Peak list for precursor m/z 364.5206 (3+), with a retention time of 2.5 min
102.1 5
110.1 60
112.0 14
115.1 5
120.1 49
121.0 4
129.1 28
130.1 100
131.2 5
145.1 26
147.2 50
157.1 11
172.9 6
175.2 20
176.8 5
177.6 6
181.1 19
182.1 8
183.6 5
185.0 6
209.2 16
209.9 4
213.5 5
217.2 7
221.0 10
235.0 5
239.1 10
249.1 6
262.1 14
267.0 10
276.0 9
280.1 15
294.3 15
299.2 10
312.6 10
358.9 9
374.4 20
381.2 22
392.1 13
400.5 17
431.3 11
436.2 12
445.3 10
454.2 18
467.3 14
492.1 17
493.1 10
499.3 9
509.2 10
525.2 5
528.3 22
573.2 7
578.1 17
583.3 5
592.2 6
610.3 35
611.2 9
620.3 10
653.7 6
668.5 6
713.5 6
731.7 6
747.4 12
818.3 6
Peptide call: TTAAHTQSFK
Reliability: confident, 99%
PTMs: none; Chemical formula: C47H74N14O16; Monoisotopic mass: 1090.5407 Da; Precursor mass error: -0.7 ppm; Share of listed intensity explained: 50%; Backbone bonds with an ion: 8 of 9; Residues whose order the peaks leave open: none
Assigned peaks: 110.1 = immonium H, 120.1 = immonium F, 129.1 = y(1)-H2O, 130.1 = y(1)-NH3, 147.2 = y(1), 175.2 = a(2), 185.0 = b(2)-H2O, 294.3 = y(2), 358.9 = prec-H2O³⁺, 374.4 = y(6)²⁺, 381.2 = y(3), 445.3 = y(8)²⁺, 509.2 = y(4), 583.3 = b(6), 610.3 = y(5), 611.2 = y(5) iso1, 747.4 = y(6), 818.3 = y(7)

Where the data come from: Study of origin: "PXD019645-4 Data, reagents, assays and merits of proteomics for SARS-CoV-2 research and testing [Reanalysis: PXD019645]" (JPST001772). Proteins were proteolysed with trypsin. The measurements were made on Orbitrap Fusion Lumos. Fragment masses are of low resolution, good to about 0.5 m/z.